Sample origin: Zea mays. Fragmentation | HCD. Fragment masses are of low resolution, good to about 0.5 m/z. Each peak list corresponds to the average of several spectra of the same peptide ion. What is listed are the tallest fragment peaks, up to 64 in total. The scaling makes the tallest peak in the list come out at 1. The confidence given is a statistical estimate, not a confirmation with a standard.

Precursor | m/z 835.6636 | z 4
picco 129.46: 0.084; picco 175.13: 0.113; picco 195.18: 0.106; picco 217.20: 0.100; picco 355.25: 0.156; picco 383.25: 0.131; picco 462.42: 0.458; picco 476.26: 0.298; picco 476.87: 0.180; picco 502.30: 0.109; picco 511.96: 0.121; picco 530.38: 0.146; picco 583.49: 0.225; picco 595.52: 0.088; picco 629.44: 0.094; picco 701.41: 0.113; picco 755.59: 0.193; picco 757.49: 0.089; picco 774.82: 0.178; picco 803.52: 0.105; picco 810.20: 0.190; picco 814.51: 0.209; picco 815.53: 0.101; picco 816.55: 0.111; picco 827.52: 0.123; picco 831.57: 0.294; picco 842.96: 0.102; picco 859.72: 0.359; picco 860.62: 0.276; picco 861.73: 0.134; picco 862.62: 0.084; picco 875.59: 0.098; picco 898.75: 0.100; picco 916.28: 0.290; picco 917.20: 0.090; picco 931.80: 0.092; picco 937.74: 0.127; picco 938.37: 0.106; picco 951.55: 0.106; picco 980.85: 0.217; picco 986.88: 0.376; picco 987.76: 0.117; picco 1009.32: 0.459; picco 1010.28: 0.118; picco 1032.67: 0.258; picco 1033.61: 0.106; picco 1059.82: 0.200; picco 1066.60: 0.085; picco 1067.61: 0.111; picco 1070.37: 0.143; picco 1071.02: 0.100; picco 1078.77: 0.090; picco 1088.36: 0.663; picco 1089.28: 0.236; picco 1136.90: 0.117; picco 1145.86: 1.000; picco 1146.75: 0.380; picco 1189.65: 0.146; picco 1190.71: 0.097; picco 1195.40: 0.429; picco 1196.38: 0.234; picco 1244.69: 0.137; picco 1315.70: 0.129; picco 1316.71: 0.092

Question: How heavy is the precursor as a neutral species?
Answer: It comes to 3338.625 Da, via (m/z − 1.00728) × 4.

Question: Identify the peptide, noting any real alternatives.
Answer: MGGHFVQGHVDGTGEIVAFRPDGDSLWVTVR, 99%

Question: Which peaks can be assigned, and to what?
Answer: 1145.86 (y21^2), 1088.36 (y20^2), 1009.32 (y18^2), 1195.40 (y22^2), 986.88 (y27^3), 859.72 (y15^2), 476.26 (b9^2), 831.57 (prec-H2O^4), 916.28 (y16^2), 1032.67 (y9), 583.49 (b11^2), 980.85 (y17^2), 814.51 (b8), 1059.82 (y19^2), 755.59 (b15^2 or y6-H2O), 810.20 (y14^2), 355.25 (a4), 530.38 (b5), 1244.69 (y11), 383.25 (b4), 937.74 (y26^3), 175.13 (y1), 502.30 (a5), 1033.61 (y9+i), 951.55 (b9), 842.96 (y23^3), 815.53 (b8+i), 629.44 (b6), 757.49 (b7)

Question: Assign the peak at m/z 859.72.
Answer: The peak at m/z 859.72 is assigned to y15^2, which represents the last 15 residues (VAFRPDGDSLWVTVR), charge 2+.

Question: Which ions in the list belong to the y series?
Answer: y1, y9, y11, y14, y15, y16, y17, y18, y19, y20, y21, y22, y23, y26 and y27.

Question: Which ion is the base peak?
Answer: The ion y21^2 gives the peak at m/z 1145.86; it corresponds to the last 21 residues (DGTGEIVAFRPDGDSLWVTVR), charge 2+.

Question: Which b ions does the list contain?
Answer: b4, b5, b6, b7, b8, b9 and b11.